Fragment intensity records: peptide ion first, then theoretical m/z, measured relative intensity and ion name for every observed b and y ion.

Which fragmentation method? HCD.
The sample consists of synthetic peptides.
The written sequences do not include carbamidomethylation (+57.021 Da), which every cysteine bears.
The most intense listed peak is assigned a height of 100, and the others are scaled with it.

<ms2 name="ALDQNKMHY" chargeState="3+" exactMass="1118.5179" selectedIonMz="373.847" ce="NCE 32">
<moz>182.08 185.13 289.64 319.14 346.66 410.69 450.18 468.21 524.75 578.28 692.32 820.38 935.40</moz>
<RelativeIntensity>39 9 8 100 4 4 28 26 4 22 27 5 13</RelativeIntensity>
<ion>"y1+" "b2+" "y4++" "y2+" "y5++" "y6++" "y3+" "y7++" "y8++" "y4+" "y5+" "y6+" "y7+"</ion>
</ms2>

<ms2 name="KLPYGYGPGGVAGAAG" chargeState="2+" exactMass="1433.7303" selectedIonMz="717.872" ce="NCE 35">
<moz>147.08 218.11 242.19 275.14 339.24 346.17 445.24 467.25 495.76 502.30 545.29 559.32 580.81 609.32 644.84 656.34 713.36 722.39 779.41 876.46 933.48 990.50 1089.57 1160.61 1193.56 1217.63 1288.67</moz>
<RelativeIntensity>100 13 25 10 2 14 2 5 27 6 29 6 18 23 8 9 12 13 13 2 8 47 31 10 3 13 7</RelativeIntensity>
<ion>"y2+" "y3+" "b2+" "y4+" "b3+" "y5+" "y6+" "b9++" "b10++" "b4+" "b11++" "b5+" "b12++" "b13++" "b14++" "y9+" "y10+" "b6+" "b7+" "b8+" "b9+" "b10+" "b11+" "b12+" "y14+" "b13+" "b14+"</ion>
</ms2>

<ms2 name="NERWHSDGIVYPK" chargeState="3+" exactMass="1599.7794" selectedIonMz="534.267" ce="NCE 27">
<moz>147.11 244.17 362.17 400.19 405.69 407.23 463.20 491.71 506.30 508.26 548.25 586.27 597.79 676.40 679.32 723.33 743.88 878.46 1095.50 1194.57</moz>
<RelativeIntensity>12 80 38 5 23 15 31 32 16 2 78 6 100 22 37 13 3 32 5 7</RelativeIntensity>
<ion>"y1+" "y2+" "b5++" "b3+" "b6++" "y3+" "b7++" "b8++" "y4+" "y9++" "b9++" "b4+" "b10++" "y6+" "b11++" "b5+" "y12++" "y8+" "b9+" "b10+"</ion>
</ms2>

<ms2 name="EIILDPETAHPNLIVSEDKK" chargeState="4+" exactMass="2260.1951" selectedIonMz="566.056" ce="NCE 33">
<moz>147.11 243.13 275.21 303.66 353.19 356.22 390.23 519.28 559.97 571.82 584.33 598.31 606.31 640.35 675.87 705.38 711.39 722.38 726.40 790.92 818.46 839.44 896.96 931.55 953.50 1045.59 1142.64 1279.70</moz>
<RelativeIntensity>14 41 32 3 7 11 9 6 100 27 3 15 37 14 6 48 3 3 24 26 11 83 25 4 6 2 18 3</RelativeIntensity>
<ion>"y1+" "b2+" "y2+" "y5++" "y6++" "b3+" "y3+" "y4+" "y15+++" "y10++" "b5+" "y16+++" "y5+" "y11++" "y12++" "y6+" "y19+++" "b13++" "y13++" "y14++" "y7+" "y15++" "y16++" "y8+" "y17++" "y9+" "y10+" "y11+"</ion>
</ms2>

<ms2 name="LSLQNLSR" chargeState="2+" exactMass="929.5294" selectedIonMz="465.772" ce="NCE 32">
<moz>175.12 201.12 262.15 309.17 314.21 365.71 375.24 409.23 442.27 489.28 556.31 617.34 730.42 817.45</moz>
<RelativeIntensity>12 37 19 5 1 7 14 1 1 81 2 97 80 100</RelativeIntensity>
<ion>"y1+" "b2+" "y2+" "y5++" "b3+" "y6++" "y3+" "y7++" "b4+" "y4+" "b5+" "y5+" "y6+" "y7+"</ion>
</ms2>

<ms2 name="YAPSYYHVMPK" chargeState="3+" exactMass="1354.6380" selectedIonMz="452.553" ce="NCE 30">
<moz>147.11 235.11 244.17 306.17 375.21 387.70 469.23 474.27 512.75 561.28 611.33 774.40 937.46 1024.49</moz>
<RelativeIntensity>40 43 100 3 34 8 15 16 33 49 26 28 19 44</RelativeIntensity>
<ion>"y1+" "b2+" "y2+" "y5++" "y3+" "y6++" "y7++" "y4+" "y8++" "y9++" "y5+" "y6+" "y7+" "y8+"</ion>
</ms2>

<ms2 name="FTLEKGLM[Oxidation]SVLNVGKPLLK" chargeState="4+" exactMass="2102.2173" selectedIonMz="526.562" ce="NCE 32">
<moz>147.11 187.14 249.12 260.20 377.76 470.33 491.33 538.33 581.35 584.38 619.04 652.72 655.45 754.52 806.99 868.56 981.65</moz>
<RelativeIntensity>45 25 56 13 11 73 19 18 22 13 53 34 100 25 22 43 40</RelativeIntensity>
<ion>"y1+" "y3++" "b2+" "y2+" "y7++" "y4+" "y9++" "y15+++" "y16+++" "y11++" "y17+++" "y18+++" "y6+" "y7+" "y15++" "y8+" "y9+"</ion>
</ms2>